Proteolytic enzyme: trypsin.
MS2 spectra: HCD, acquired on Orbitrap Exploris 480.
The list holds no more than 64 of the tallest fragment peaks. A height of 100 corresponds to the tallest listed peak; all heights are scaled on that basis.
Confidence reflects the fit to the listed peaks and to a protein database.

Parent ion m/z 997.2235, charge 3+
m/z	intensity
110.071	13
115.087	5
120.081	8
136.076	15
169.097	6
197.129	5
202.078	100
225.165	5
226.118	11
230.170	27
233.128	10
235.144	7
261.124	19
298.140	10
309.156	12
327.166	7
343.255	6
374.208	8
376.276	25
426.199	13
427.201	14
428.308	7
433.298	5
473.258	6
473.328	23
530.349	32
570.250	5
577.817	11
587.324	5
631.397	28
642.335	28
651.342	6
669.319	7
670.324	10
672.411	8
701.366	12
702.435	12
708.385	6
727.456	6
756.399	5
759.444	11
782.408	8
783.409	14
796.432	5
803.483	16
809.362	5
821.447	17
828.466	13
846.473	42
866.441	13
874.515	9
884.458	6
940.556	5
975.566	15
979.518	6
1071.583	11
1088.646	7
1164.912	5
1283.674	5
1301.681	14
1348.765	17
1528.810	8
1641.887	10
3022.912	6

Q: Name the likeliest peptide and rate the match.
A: [TMT6plex]-IELSSSPQTEINLPYITATATGPK[TMT6plex]
P(correct): 99%

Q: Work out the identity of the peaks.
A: Y immonium (136.076), internal PQ (226.118), cleaved tag (230.170), internal PY-CO (233.128), internal PY (261.124), internal PQT-H2O (309.156), internal PQT (327.166), b1+ (343.255), internal LPY (374.208), y1+ (376.276), y2+ (473.328), y3+ (530.349), y4+ (631.397), b4+ (672.411), y5+ (702.435), b5+ (759.444), y6+ (803.483), b6-H2O+ (828.466), b6+ (846.473), y7+ (874.515), y8+ (975.566), b8+ (1071.583), y9+ (1088.646), b10-H2O+ (1283.674), b10+ (1301.681), y11+ (1348.765), b12+ (1528.810), b13+ (1641.887)

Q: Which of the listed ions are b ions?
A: b1, b4, b5, b6, b8, b10, b12 and b13.

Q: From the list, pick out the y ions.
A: y1, y2, y3, y4, y5, y6, y7, y8, y9 and y11.

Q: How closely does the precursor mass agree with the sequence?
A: The m/z calculates to 997.2214, so the error is +2.1 ppm.